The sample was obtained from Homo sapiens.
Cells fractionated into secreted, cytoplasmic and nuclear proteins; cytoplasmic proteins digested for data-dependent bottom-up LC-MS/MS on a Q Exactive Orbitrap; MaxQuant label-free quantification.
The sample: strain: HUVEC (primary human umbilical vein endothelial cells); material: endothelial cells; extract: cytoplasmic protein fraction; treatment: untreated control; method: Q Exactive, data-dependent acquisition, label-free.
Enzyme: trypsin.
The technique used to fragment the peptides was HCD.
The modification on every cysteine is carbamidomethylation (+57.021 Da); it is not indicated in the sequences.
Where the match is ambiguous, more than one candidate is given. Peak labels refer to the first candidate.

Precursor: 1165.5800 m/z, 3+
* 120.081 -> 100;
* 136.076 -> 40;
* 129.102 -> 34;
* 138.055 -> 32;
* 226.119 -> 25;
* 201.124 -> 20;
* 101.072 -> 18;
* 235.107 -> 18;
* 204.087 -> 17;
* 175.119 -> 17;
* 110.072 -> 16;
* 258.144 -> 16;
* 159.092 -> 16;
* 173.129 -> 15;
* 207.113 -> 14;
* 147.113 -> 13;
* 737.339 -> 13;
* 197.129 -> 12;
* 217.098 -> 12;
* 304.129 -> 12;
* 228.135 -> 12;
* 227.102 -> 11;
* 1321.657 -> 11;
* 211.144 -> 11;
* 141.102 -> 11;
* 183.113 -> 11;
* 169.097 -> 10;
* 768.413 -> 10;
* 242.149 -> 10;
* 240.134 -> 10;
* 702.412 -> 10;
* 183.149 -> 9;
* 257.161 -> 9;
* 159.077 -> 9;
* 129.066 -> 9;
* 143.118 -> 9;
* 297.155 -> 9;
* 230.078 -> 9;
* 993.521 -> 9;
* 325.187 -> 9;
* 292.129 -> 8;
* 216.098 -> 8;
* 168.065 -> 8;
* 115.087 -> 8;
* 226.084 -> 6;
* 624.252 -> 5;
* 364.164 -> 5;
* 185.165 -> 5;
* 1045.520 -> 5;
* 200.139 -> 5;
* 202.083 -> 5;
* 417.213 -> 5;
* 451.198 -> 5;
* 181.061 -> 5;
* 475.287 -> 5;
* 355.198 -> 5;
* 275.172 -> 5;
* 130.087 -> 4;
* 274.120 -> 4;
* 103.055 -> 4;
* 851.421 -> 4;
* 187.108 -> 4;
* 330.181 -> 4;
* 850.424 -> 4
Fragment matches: immonium F 120.081 | immonium Y 136.076 | y1-H2O 129.102 | immonium Q 101.072 | b2 235.107 | immonium H 110.072 | y2-NH3 258.144 | a2 207.113 | y1 147.113 | int(PQCTHI) 737.339 | b2-H2O 217.098 | y13(2+) 768.413 | y6 702.412 | y2-H2O 257.161 | y8 993.521 | int(PQCTH) 624.252 | b3-H2O 364.164 | b4-H2O 451.198 | y4 475.287 | y2 275.172 | y1-NH3 130.087
Top hit: FSFSLN[Deamidated]PQCTHIILDNADVLSQYQLNSIQK, probability 0.20; FSFSLNPQCTHIILDN[Deamidated]ADVLSQYQLNSIQK, probability 0.15; FSFSLNPQCTHIILDNADVLSQ[Deamidated]YQLNSIQK, probability 0.10; FSFSLNPQ[Deamidated]CTHIILDNADVLSQYQLNSIQK, probability 0.10
These differ only in where the modification sits.